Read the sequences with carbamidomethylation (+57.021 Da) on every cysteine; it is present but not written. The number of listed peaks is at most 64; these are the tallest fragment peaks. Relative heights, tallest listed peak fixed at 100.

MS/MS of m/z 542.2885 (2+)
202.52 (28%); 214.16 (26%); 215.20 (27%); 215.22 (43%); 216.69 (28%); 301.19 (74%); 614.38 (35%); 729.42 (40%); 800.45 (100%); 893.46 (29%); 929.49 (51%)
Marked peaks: y3 +GPK at 301.19, y5 +IK[Lactyl] at 614.38, y6 +D at 729.42, y7 +A at 800.45, y8 +E at 929.49
Sequences that fit:
* GPEADIK[Lactyl]GPK (70%)
* another sequence or form (30%)
Observed mass: 1082.562 Da

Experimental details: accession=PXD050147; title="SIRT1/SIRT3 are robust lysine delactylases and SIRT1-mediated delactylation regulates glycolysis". The sample was taken from Homo sapiens. Conditions of this sample: strain: HepG2; material: cells; health: hepatoblastoma; genotype: SIRT1 knockout; extract: lysine lactylation peptide enrichment (pan anti-Kla). The proteins underwent trypsin digestion. Tandem mass spectra were obtained on Q Exactive HF by means of HCD fragmentation.